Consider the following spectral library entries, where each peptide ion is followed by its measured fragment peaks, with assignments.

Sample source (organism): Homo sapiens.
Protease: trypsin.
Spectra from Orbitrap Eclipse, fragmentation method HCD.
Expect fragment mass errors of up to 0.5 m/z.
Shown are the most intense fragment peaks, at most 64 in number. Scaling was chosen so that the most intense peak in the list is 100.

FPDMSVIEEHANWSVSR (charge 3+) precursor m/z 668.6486
110.09/20 imm(H)
120.10/78 imm(F)
136.13/18
171.13/18
175.04/21 y1
186.09/13
193.08/21
212.96/20
215.11/23
217.26/15 a2
220.97/12
243.19/22
298.07/12
315.11/18
360.21/36 b3
368.05/19
369.12/19
395.94/13
448.34/14 y4
466.50/15
512.23/15
525.20/14 b9^2
550.56/17
560.88/15
566.38/19
603.25/29
609.52/22
620.34/28
623.41/29
660.24/15
662.41/21
676.45/17
677.61/13
687.39/14
703.23/20
714.11/37 y12^2
716.34/18
745.90/19
748.55/33 y6
749.27/12
758.38/20
766.40/40
793.99/16
798.81/20
819.43/52 y7
821.41/18
871.63/15
874.28/18
875.30/15
880.82/31 y15^2
881.58/100
890.25/16
903.35/19
904.39/17
929.48/21
931.54/14
950.44/12
956.95/22
968.43/18
1014.53/12
1050.64/16
1085.45/19 y9
1114.48/14
1314.67/12
Confidence: very strong, 99%

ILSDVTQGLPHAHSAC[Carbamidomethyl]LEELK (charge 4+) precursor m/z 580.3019
120.04/30
136.12/25
147.09/17 y1
157.12/33
173.15/21
175.10/24
185.03/63
187.14/16
199.10/89 a2
200.00/17
201.08/36
213.16/25
227.10/34 b2
262.10/18
284.26/15
361.15/18
385.18/20
403.13/15
415.01/19
438.32/16
488.32/40
515.23/17
516.23/100
517.32/46
523.88/22
528.30/16 b5
571.58/23
615.46/38
616.42/16
629.29/27 b6
647.88/19 y11^2
696.63/53 y12^2
697.27/24
722.23/17
723.97/44
725.03/17
736.25/15
741.29/17
751.43/16
752.37/17
756.18/48
757.26/37
758.26/29
762.37/25
763.40/27
767.55/23
781.73/52 y14^2
782.43/20
812.63/26
813.56/26
817.26/16
818.57/16
828.38/23
836.63/29
837.51/32
845.49/21 y15^2
876.49/48
877.46/26
895.88/35 y16^2
896.55/46
945.64/19 y17^2
975.50/42
976.55/22
1003.45/17 y18^2
Confidence: very strong, 99%